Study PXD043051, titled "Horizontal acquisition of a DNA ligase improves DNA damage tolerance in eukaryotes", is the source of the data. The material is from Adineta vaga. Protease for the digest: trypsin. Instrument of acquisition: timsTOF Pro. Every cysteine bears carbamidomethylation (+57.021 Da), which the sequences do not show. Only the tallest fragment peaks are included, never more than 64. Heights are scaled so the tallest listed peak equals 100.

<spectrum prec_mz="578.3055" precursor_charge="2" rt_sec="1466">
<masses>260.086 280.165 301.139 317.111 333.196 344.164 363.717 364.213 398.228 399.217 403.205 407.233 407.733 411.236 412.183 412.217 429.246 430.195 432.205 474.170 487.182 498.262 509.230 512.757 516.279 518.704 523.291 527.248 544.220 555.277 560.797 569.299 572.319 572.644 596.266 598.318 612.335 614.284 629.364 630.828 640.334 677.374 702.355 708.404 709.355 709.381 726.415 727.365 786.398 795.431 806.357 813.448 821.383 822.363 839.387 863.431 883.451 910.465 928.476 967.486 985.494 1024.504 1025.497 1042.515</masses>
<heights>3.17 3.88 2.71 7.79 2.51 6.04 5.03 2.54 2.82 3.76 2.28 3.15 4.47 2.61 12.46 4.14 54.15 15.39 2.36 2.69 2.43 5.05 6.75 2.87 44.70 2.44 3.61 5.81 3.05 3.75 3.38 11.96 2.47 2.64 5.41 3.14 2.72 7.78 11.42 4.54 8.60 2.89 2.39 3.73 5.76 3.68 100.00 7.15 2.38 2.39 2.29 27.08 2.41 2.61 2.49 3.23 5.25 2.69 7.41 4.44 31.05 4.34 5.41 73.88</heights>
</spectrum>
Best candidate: IGGDSPLSPQGK
Match confidence: 99%
Not ruled out: none found
PTMs: none; Formula: C49H82N14O18; Precursor error: +2.8 ppm; Matched intensity: 83%; Cleavages seen: 8 of 11
Labelled peaks:
* 317.11 = int(GGDS)
* 363.72 = y7++
* 398.23 = y8-H2O++
* 407.23 = y8++
* 411.24 = y4-H2O+
* 412.18 = b5-H2O+
* 412.22 = y4-NH3+
* 429.25 = y4+
* 430.20 = b5+
* 498.26 = y5-H2O+
* 509.23 = b6-H2O+
* 512.76 = y11-H2O++
* 516.28 = y5+
* 523.29 = int(PLSPQ)
* 527.25 = b6+
* 569.30 = p-H2O++
* 612.34 = y6-NH3+
* 629.36 = y6+
* 640.33 = b7+
* 708.40 = y7-H2O+
* 709.36 = b8-H2O+
* 709.38 = y7-NH3+
* 726.42 = y7+
* 727.37 = b8+
* 795.43 = y8-H2O+
* 813.45 = y8+
* 910.47 = y9-H2O+
* 928.48 = y9+
* 967.49 = y10-H2O+
* 985.49 = y10+
* 1024.50 = y11-H2O+
* 1025.50 = y11-NH3+
* 1042.52 = y11+